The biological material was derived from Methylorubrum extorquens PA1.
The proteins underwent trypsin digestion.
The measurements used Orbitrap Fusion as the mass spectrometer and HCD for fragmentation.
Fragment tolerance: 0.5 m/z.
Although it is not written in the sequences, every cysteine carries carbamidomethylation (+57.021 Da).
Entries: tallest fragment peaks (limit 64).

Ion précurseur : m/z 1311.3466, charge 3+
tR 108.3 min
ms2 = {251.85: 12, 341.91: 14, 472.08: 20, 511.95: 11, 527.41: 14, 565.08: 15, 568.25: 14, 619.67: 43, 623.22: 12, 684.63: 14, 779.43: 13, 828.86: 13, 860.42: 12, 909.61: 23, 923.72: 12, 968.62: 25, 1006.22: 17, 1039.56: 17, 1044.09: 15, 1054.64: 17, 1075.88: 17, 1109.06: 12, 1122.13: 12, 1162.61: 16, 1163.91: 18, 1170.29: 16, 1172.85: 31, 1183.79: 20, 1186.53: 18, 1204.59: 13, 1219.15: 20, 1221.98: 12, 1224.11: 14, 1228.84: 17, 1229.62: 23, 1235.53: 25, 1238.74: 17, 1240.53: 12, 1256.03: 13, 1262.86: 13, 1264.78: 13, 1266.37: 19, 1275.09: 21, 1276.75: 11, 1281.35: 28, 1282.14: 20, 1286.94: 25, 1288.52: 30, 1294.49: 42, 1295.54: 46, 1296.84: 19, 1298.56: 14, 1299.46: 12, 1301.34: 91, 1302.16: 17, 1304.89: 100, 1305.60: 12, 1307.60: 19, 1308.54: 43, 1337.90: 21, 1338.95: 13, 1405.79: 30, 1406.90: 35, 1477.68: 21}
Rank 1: ALADTVDRLVIAVANNFSPFPEDAPAPTAPTAATGPTPR
Certainty: 90%
Next best: nothing close
Molecular formula: C175H275N47O56
Precursor error: +1.6 ppm
Explained intensity: 25%
Bond coverage: 12 of 38
Source protein: Trypsin-like peptidase domain-containing protein (KEC54_08130, A0AAX3WMR2)
Taxon: Methylorubrum extorquens
Precursor neutral mass: 3931.018 Da
Residues the ladder does not order: A1-T5, V6-V10, I11-A12, N15-F20, P21-D23, A26-T28, P30-T34, G35-R39
Fragment ions:
- 1308.54: y14
- 619.67: y13^2 or b12^2
- 1405.79: y15
- 968.62: y10
- 909.61: y19^2
- 1337.90: b13
- 472.08: b5
- 1039.56: y11
- 1054.64: b10
- 1228.84: b23^2
- 1238.74: b12
- 527.41: y5
- 1298.56: y26^2
- 1338.95: b13 13C
- 1262.86: y25^2
- 1305.60: prec-18^3